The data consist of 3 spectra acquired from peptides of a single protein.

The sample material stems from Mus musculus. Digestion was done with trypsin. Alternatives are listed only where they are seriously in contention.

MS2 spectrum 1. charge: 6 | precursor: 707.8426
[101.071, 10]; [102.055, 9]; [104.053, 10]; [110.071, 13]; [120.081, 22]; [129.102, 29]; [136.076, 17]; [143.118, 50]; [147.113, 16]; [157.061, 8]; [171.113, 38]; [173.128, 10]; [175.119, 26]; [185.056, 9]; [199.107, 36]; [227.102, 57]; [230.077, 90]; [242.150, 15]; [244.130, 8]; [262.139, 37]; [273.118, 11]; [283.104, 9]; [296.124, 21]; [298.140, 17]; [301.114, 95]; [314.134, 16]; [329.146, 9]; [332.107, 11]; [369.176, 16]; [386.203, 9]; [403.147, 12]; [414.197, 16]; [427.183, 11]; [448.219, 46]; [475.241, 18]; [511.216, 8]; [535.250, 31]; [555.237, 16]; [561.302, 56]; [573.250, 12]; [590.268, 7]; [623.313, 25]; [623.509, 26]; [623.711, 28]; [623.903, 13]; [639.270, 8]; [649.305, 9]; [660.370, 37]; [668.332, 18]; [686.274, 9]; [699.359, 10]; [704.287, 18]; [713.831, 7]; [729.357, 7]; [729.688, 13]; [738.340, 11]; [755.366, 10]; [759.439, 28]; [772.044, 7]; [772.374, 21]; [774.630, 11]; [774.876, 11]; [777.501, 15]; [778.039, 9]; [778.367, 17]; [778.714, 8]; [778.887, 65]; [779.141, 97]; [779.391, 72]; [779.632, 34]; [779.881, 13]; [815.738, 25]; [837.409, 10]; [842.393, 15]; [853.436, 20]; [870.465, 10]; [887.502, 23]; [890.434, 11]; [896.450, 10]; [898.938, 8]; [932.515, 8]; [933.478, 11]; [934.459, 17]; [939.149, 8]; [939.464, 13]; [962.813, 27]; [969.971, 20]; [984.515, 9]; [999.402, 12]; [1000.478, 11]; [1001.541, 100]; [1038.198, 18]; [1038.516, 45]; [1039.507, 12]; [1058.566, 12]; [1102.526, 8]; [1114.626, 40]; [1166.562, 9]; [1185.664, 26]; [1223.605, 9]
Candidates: {"AVASEDMPESLPEAEQLLQQHAAIKEEIDAHRDDYHR": 0.99}
Peak labels: 101.071 [Imm-Q]; 102.055 [Imm-E]; 104.053 [Imm-M]; 110.071 [Imm-H]; 136.076 [Imm-Y]; 143.118 [a2]; 171.113 [b2]; 175.119 [y1]; 242.150 [b3]; 296.124 [internal PES-H2O]; 298.140 [internal PEA]; 314.134 [internal PES]; 329.146 [internal AEQ]; 332.107 [internal SED]; 403.147 [internal ASED]; 427.183 [internal PEAE]; 475.241 [y3]; 535.250 [y8^2]; 555.237 [b6-H2O]; 573.250 [b6]; 590.268 [y4]; 623.313 [y15^3]; 649.305 [y10^2]; 686.274 [b7-H2O]; 704.287 [b7]; 713.831 [y11^2]; 778.039 [y19^3]; 778.367 [y19^3 M+1]; 815.738 [y20^3]; 842.393 [y13^2]; 853.436 [y21^3]; 890.434 [y14-NH3^2]; 896.450 [b25^3]; 898.938 [y14^2]; 934.459 [y15^2]; 939.149 [y23^3]; 939.464 [b26^3]; 962.813 [y24^3]; 969.971 [y16^2]; 999.402 [b10-H2O]; 1038.516 [y17^2]; 1102.526 [y18^2]; 1166.562 [y19^2]

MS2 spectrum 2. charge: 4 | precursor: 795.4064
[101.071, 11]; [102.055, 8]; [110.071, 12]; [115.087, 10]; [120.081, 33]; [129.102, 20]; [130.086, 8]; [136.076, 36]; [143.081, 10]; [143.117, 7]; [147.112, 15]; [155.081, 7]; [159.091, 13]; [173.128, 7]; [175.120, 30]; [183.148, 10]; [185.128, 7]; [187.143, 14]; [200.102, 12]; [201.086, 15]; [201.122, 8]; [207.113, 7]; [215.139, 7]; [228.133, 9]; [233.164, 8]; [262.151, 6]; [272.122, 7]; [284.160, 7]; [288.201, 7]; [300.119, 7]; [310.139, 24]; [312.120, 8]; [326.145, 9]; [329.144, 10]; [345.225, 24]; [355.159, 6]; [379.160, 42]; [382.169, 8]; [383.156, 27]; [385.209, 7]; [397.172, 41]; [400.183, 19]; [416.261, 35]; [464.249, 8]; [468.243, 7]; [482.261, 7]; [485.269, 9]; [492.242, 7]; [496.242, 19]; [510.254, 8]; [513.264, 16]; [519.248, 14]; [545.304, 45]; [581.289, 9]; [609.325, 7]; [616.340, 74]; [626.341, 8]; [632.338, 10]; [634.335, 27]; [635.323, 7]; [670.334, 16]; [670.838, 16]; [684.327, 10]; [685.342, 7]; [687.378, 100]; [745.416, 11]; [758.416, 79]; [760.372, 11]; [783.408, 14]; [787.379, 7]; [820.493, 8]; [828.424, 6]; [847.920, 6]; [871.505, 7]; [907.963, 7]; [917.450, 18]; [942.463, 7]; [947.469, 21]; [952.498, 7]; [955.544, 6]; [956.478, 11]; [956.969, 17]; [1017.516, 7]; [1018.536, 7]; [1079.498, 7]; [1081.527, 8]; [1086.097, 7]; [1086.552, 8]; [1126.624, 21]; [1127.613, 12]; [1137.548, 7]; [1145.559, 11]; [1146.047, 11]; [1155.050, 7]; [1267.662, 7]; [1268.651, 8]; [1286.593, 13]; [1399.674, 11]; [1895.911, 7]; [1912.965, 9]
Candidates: {"QAEAILSNQEYTLAHLEPPDSLAAAEAGIR": 0.99}
Peak labels: 101.071 [a1]; 102.055 [Imm-E]; 110.071 [Imm-H]; 115.087 [internal AA-CO]; 136.076 [Imm-Y]; 143.081 [internal AA]; 173.128 [internal LS-CO]; 175.120 [y1]; 185.128 [internal AI]; 187.143 [internal TL-CO]; 200.102 [b2]; 201.086 [internal AE]; 201.122 [internal LS]; 215.139 [internal TL]; 272.122 [internal AEA]; 288.201 [y2]; 300.119 [internal PDS]; 310.139 [internal PPD]; 312.120 [b3-NH3]; 329.144 [b3]; 345.225 [y3]; 382.169 [b4-H2O]; 383.156 [b4-NH3]; 385.209 [internal AEAI]; 397.172 [internal PPDS]; 400.183 [b4]; 416.261 [y4]; 485.269 [a5]; 496.242 [b5-NH3]; 510.254 [internal PPDSL]; 513.264 [b5]; 545.304 [y5]; 581.289 [internal PPDSLA]; 609.325 [b6-NH3]; 616.340 [y6]; 626.341 [b6]; 634.335 [y13^2]; 687.378 [y7]; 758.416 [y8]; 871.505 [y9]; 947.469 [b17-H2O^2]; 956.478 [b17^2]; 1017.516 [y29^3]; 1145.559 [b21-H2O^2]; 1146.047 [b21-NH3^2]; 1267.662 [y13]
Looks chimeric with: APVSALPLAPNNLGGGPIILGAESR, charge 3, m/z 795.45; its peaks: 262.151 [y2]; 519.248 [y5]; 632.338 [y6]; 745.416 [y7]; 820.493 [b9]; 1126.624 [y12]

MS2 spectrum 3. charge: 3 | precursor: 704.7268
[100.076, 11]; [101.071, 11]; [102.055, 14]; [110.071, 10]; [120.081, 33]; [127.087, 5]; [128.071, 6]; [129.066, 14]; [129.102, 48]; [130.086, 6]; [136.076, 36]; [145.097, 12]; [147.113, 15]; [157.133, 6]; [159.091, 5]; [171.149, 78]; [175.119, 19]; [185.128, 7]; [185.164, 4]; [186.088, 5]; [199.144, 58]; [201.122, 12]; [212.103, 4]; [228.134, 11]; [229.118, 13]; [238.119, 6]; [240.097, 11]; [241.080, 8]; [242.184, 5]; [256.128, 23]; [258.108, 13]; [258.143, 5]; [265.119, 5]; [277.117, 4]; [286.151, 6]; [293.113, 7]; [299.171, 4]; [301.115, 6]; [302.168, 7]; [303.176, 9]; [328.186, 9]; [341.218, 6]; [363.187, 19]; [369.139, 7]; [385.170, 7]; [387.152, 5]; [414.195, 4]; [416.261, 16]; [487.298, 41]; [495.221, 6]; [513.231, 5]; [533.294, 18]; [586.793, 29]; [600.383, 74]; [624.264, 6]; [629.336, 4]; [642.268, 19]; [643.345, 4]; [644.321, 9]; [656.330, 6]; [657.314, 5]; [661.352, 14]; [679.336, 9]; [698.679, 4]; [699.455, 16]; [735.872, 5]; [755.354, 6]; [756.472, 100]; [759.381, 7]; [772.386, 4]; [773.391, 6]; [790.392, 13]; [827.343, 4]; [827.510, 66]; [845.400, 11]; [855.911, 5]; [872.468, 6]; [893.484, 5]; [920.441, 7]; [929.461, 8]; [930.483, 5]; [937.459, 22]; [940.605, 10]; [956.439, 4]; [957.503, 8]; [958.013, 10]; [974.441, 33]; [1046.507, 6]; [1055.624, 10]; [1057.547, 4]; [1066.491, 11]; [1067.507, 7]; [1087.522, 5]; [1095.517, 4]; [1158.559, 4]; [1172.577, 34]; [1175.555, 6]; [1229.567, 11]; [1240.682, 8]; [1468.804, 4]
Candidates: {"VVESTKDLGQDLAGVIAIQR": 0.99}
Peak labels: 101.071 [Imm-Q]; 102.055 [Imm-E]; 129.066 [internal AG]; 157.133 [internal LA-CO]; 171.149 [a2]; 175.119 [y1]; 185.128 [internal LA]; 186.088 [internal GQ]; 199.144 [b2]; 201.122 [internal VE-CO]; 228.134 [internal AGV]; 229.118 [internal VE]; 286.151 [y2-NH3]; 299.171 [internal LGQ]; 301.115 [internal GQD]; 303.176 [y2]; 328.186 [b3]; 341.218 [internal LAGV]; 414.195 [internal DLGQ]; 416.261 [y3]; 487.298 [y4]; 586.793 [b11^2]; 600.383 [y5]; 643.345 [b12^2]; 699.455 [y6]; 756.472 [y7]; 759.381 [b7]; 827.510 [y8]; 872.468 [b8]; 940.605 [y9]; 957.503 [y18^2]; 958.013 [y18^2 M+1]; 1055.624 [y10]; 1057.547 [b10]; 1172.577 [b11]; 1240.682 [y12]; 1468.804 [y14]

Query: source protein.
Spectrin beta chain, erythrocytic (Sptb, P15508).